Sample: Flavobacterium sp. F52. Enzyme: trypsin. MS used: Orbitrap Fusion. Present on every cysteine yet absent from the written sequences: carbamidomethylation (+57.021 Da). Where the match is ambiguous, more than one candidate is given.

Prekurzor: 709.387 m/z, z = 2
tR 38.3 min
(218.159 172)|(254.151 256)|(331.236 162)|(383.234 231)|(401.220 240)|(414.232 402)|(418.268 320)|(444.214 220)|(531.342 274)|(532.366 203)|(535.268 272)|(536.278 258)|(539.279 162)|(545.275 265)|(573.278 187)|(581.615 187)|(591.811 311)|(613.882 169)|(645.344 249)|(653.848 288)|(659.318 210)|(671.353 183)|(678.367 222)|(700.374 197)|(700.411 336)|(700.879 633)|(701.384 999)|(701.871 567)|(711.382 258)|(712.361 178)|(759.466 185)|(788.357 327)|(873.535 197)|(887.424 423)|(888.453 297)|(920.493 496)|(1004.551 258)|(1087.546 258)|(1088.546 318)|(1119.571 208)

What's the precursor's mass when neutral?
Take the m/z, subtract 1.00728, multiply what remains by 2, and you get 1416.759 Da.

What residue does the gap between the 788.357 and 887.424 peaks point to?
The interval measures 99.067 and matches valine (V), residue mass 99.068.

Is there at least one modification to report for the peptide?
None to report.

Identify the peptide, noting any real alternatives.
KGLDMNEVLSLAK, firm, 99%

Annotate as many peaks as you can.
331.236 y3 +LAK, 418.268 y4 +S, 531.342 y5 +L, 759.466 y7 +EV, 1004.551 y9 +MN, 1119.571 y10 +D, 645.344 y12^2 +GL, 414.232 b4, 545.275 b5 +M, 659.318 b6 +N, 788.357 b7 +E, 887.424 b8 +V, 444.214 b8^2, 1087.546 b10 +LS, 535.268 b10-H2O^2, 591.811 b11-H2O^2, 700.374 precursor-H2O^2, 700.879 precursor-NH3^2, 701.384 precursor-NH3^2 M+1, 1088.546 b10 M+1

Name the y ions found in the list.
y3, y4, y5, y7, y9, y10 and y12.

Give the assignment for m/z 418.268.
m/z 418.268 is due to y4, that is, the last 4 residues (SLAK), charge 1+.